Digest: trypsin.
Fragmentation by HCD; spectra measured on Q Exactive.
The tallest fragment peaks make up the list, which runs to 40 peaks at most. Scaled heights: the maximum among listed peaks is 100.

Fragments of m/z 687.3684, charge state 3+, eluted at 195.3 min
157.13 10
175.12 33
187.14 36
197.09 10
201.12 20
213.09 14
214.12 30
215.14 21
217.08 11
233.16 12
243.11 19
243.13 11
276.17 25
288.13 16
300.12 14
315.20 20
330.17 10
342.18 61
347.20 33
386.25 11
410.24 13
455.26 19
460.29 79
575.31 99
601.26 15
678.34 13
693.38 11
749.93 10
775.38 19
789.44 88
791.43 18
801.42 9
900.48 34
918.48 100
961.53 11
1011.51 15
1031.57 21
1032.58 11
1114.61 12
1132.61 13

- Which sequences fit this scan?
  VNQIGSLSETLETIDLATR, 99%

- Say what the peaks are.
  175.12,y1
187.14,internal-TL-CO
197.09,b2-NH3
201.12,internal-SL
214.12,b2
215.14,internal-TL
217.08,internal-SE
243.11,internal-NQ
243.13,internal-LE
276.17,y2
342.18,b3
347.20,y3
455.26,b4
460.29,y4
575.31,y5
789.44,y7
900.48,y8-H2O
918.48,y8
1011.51,b10-H2O
1031.57,y9
1114.61,y10-H2O
1132.61,y10

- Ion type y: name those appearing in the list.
  y1, y2, y3, y4, y5, y7, y8, y9 and y10.

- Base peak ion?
  The ion observed at m/z 918.48 is y8. It represents the last 8 residues (ETIDLATR), charge 1+.

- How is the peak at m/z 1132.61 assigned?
  m/z 1132.61 is assigned as y10, that is, the last 10 residues (TLETIDLATR), charge 1+.

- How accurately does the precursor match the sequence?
  That is an error of +1.8 ppm, since the calculated m/z is 687.3672.